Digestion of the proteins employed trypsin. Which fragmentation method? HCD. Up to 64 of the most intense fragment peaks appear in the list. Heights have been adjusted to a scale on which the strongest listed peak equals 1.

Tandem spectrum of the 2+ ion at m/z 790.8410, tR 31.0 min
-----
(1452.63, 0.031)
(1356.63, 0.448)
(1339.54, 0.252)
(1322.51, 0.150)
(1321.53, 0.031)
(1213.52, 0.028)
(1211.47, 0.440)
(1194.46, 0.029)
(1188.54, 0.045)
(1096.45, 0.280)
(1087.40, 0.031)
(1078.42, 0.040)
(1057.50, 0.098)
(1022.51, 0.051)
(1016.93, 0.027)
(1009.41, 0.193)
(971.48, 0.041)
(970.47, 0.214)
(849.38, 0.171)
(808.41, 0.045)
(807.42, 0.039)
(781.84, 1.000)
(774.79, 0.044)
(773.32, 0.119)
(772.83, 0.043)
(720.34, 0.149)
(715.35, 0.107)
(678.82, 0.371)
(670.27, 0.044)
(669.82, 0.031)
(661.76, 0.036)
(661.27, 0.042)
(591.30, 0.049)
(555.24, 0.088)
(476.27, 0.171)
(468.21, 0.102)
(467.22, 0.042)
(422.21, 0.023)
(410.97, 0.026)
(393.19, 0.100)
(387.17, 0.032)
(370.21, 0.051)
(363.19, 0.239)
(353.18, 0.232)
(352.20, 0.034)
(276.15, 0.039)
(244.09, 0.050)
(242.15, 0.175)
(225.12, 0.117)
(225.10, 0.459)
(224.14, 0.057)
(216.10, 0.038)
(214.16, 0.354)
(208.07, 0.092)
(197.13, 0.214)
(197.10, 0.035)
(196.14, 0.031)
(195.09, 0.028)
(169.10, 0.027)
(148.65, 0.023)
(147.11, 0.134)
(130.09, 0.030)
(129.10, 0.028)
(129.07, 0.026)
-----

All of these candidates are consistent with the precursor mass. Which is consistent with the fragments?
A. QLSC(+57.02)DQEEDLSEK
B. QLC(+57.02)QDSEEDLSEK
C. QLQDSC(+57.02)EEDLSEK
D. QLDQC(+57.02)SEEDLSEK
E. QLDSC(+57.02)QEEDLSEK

Answer C: QLQDSC(+57.02)EEDLSEK. Compare the matched b and y ions: 11 for A, 11 for B, 15 for C, 12 for D and 11 for E.

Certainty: 0.99
Annotated peaks:
* 147.11 = y1
* 276.15 = y2
* 363.19 = y3
* 476.27 = y4
* 591.30 = y5
* 720.34 = y6
* 849.38 = y7
* 1009.41 = y8
* 1096.45 = y9
* 1211.47 = y10
* 1339.54 = y11
* 670.27 = y11(2+)
* 1452.63 = y12
* 242.15 = b2
* 370.21 = b3
* 129.10 = y1-H2O
* 130.09 = y1-NH3
* 1078.42 = y9-H2O
* 1194.46 = y10-NH3
* 1321.53 = y11-H2O
* 1322.51 = y11-NH3
* 661.27 = y11-H2O(2+)
* 661.76 = y11-NH3(2+)
* 224.14 = b2-H2O
* 225.12 = b2-NH3
* 352.20 = b3-H2O
* 353.18 = b3-NH3
* 467.22 = b4-H2O
* 468.21 = b4-NH3
* 555.24 = b5-NH3
* 1087.40 = b9-H2O
* 214.16 = a2
* 781.84 = precursor-H2O(2+)
* 216.10 = internal-QD-CO
* 244.09 = internal-QD